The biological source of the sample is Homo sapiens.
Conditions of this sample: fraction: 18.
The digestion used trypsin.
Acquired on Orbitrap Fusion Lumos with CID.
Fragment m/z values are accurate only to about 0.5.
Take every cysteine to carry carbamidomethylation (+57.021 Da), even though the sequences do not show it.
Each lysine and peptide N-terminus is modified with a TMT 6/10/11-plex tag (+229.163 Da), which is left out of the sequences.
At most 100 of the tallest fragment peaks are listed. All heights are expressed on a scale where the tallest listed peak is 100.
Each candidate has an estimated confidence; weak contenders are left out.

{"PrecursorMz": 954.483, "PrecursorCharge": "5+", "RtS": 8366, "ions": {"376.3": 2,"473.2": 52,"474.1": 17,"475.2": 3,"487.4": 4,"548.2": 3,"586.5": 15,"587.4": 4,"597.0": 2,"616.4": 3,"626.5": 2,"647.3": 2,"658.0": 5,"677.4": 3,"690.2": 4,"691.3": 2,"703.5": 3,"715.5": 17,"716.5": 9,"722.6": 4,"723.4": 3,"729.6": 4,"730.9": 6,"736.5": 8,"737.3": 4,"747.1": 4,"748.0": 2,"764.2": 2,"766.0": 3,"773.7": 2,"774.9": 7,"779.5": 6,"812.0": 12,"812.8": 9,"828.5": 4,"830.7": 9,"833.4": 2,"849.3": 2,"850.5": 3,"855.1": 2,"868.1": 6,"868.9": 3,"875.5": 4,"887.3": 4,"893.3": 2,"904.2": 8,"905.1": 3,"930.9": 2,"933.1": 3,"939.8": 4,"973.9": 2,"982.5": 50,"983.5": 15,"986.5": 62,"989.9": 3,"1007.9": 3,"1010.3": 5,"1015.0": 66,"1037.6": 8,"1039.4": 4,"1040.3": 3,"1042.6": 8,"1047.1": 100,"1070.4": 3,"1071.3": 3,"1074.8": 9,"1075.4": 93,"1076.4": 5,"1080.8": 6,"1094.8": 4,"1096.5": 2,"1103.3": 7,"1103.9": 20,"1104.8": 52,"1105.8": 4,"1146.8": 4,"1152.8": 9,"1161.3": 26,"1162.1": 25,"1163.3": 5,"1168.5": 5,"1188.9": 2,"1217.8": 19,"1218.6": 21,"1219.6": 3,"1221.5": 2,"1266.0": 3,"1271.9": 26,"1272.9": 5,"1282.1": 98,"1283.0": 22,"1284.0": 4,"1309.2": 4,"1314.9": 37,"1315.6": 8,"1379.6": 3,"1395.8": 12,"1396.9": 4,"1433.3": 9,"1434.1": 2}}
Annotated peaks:
- 376.3: y1 +K
- 473.2: y2 +P
- 586.5: y3 +L
- 715.5: y4 +E
- 828.5: y5 +I
- 1314.9: y7 +KE
- 830.7: y10++ +ESE
- 904.2: y11++ +F
- 736.5: b4
- 833.4: b5 +P
- 1161.3: b17++
- 1217.8: b18++ +I
- 1395.8: b21++ +QPM
- 1075.4: b7-H2O
- 1103.9: b16++ or y15++
- 1282.1: y18++ or b19++
- 474.1: y2 13C
- 587.4: y3 13C
- 716.5: y4 13C
- 1076.4: b7-H2O 13C
Proposed peptides:
- YITEPEMVFEEHEVNEDIQPMTAFESEKEIELPK - 99%
PTMs: only the fixed ones
Formula: C205[13C]12H334N43[15N]3O69S2
Species: Homo sapiens
Neutral mass: 4767.379 Da